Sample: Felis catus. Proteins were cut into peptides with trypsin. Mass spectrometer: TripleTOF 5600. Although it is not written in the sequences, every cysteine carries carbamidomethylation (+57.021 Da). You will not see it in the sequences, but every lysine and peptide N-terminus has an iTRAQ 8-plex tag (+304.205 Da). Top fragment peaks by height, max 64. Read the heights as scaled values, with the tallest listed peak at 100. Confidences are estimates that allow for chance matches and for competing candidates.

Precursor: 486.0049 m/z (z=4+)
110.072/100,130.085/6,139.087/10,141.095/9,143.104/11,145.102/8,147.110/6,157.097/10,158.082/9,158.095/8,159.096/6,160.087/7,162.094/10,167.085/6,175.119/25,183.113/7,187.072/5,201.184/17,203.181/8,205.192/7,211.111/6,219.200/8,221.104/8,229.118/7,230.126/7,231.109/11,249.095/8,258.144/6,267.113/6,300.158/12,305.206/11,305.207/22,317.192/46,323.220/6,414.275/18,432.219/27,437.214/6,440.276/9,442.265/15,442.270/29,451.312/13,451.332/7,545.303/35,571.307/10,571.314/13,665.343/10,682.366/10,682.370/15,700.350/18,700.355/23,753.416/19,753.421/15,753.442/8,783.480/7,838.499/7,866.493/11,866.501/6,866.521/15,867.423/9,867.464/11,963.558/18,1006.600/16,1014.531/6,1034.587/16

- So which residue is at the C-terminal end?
  That is arginine (R).

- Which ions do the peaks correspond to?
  {"175.119": "y1", "317.192": "y3", "432.219": "y4", "545.303": "y5", "682.366": "y6", "442.270": "b1", "571.314": "b2", "700.355": "b3", "414.275": "a1", "187.072": "int(DA)", "229.118": "int(EV)", "437.214": "int(HLDA)", "110.072": "H immonium"}

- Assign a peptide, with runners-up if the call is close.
  HEEVQFGQHLDAAR
Conf.: 90%